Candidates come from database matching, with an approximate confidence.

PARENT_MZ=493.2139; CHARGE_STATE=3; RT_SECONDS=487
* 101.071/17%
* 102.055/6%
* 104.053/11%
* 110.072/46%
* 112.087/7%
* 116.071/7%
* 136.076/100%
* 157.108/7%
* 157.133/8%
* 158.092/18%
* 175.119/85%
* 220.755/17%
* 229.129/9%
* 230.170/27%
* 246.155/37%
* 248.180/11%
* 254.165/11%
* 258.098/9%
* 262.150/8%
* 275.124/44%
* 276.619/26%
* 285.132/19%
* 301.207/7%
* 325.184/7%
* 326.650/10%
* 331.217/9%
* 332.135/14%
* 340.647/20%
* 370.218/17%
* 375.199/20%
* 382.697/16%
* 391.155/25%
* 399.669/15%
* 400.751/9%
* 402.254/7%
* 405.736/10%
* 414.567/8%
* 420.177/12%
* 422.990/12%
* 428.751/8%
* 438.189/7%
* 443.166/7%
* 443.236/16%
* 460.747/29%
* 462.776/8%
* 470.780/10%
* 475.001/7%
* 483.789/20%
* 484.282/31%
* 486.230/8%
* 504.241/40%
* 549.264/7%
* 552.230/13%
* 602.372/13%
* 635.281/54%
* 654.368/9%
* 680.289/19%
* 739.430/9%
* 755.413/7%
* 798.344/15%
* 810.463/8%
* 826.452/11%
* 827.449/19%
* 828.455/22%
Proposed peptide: HHYNQYMEEAR, probability 99%
Share of listed intensity explained: 56%
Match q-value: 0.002
Precursor neutral mass: 1476.620 Da
Residues the ladder does not order: none
Fragment assignments: imm Q (101.071) | imm E (102.055) | imm M (104.053) | imm H (110.072) | imm R-NH3 (112.087) | imm Y (136.076) | y1-H2O (157.108) | y1-NH3 (158.092) | y1 (175.119) | y2-NH3 (229.129) | y2 (246.155) | b2 (275.124) | b4^2+ (276.619) | b5-NH3^2+ (332.135) | b5^2+ (340.647) | y3 (375.199) | b3-H2O (420.177) | b3 (438.189) | y4-H2O (486.230) | y4 (504.241) | b4 (552.230) | y5 (635.281) | b5 (680.289) | y6 (798.344)

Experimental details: Sample organism: Oceanidesulfovibrio marinus. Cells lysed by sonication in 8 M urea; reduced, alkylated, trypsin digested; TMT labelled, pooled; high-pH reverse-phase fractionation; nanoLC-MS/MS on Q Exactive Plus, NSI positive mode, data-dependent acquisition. Protease for the digest: trypsin. Mass spectrometer: Q Exactive Plus. Fragmentation method: HCD.